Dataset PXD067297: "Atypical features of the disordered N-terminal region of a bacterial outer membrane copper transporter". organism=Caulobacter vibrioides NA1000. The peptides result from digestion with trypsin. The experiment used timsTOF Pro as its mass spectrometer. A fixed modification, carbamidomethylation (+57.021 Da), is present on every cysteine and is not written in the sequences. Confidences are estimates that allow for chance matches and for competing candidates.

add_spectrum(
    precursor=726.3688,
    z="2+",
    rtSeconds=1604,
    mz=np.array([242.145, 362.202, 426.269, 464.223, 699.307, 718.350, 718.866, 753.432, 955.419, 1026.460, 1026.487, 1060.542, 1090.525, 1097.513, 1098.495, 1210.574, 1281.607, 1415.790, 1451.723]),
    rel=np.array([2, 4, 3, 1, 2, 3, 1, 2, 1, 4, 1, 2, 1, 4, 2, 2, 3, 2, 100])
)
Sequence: AVALAAQQIADGSAK and a potassium ion in place of a proton (+37.956 Da), position not fixed by the fragments
Confidence: fairly high, 90%
Other contenders: none found
Matched peaks:
1451.723: prec
1026.460: y(10)
362.202: y(4)
1097.513: y(11)
1281.607: y(13)
426.269: b(5)
1210.574: y(12)
699.307: y(7)
753.432: b(8)
242.145: b(3)
1090.525: b(11)
955.419: y(9)